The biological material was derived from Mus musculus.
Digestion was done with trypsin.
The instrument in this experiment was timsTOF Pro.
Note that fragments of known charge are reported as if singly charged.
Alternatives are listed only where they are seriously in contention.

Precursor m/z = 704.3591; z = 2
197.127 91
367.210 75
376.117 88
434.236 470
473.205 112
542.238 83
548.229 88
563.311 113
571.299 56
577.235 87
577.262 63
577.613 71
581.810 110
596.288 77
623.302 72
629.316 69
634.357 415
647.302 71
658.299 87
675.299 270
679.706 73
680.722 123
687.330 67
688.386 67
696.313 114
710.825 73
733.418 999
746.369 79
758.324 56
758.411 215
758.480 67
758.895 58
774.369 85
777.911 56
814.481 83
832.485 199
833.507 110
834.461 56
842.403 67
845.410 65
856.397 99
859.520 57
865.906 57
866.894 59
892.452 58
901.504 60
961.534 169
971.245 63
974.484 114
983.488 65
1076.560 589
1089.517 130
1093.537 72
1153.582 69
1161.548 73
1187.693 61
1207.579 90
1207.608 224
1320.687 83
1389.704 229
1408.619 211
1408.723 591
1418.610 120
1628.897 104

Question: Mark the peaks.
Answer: 367.210 is y6²⁺; 376.117 is int(MDE); 434.236 is y4; 634.357 is y5; 647.302 is a6; 675.299 is b6; 733.418 is y6; 746.369 is a7; 774.369 is b7; 814.481 is y7-H2O; 832.485 is y7; 961.534 is y8; 974.484 is b8; 1076.560 is y9; 1207.608 is y10; 1320.687 is y11

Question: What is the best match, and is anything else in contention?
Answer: {"SLMDEVVK[Lactyl]ATSR": 0.90}

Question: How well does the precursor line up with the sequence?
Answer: Calculated m/z 704.3610 implies an error of -2.8 ppm.

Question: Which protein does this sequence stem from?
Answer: Phosphoglycerate kinase 1 (Pgk1, P09411), residues 354 to 365.

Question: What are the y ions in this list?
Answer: y4, y5, y6, y7, y8, y9, y10 and y11.